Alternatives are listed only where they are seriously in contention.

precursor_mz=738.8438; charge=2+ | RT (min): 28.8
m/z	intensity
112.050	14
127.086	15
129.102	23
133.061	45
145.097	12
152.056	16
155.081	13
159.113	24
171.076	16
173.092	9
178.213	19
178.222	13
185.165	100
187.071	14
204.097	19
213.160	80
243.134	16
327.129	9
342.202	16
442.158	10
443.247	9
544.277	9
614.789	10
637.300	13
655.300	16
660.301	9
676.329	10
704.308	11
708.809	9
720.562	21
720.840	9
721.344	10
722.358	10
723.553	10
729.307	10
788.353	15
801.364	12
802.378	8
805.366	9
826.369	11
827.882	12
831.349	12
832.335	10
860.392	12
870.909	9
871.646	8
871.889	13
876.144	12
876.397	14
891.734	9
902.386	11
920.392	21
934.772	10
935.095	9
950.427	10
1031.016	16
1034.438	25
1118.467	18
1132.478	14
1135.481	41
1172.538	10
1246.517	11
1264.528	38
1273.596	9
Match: VLETNDEKDQTAN
Posterior probability: 99%
Theoretical neutral mass: 1475.6740 Da
Error: -0.6 ppm
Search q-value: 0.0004
Organism: Homo sapiens
Stretches of unproven order: V1-L2, K8-Q10
Matched peaks:
185.165  a2
213.160  b2
133.061  y1
1135.481  y10
1264.528  y11
1034.438  y9
920.392  y8
204.097  y2
1118.467  y10-NH3
342.202  b3
243.134  LE internal
655.300  b6-NH3
788.353  y7-NH3
187.071  y2-NH3
155.081  TA-H2O internal
637.300  b11++
145.097  TA-CO internal
801.364  b7
1246.517  y11-H2O
902.386  y8-H2O
1172.538  b10
676.329  y6
173.092  TA internal
443.247  b4
805.366  y7
1273.596  b11

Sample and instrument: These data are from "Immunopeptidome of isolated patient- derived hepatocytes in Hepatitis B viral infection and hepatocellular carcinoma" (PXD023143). The specimen is from Homo sapiens. Conditions of this sample: extract: HLA-I bound peptides (immunoprecipitation). These peptides were analyzed without prior protease digestion. Fragment spectra were generated by HCD and measured on Orbitrap Fusion Lumos.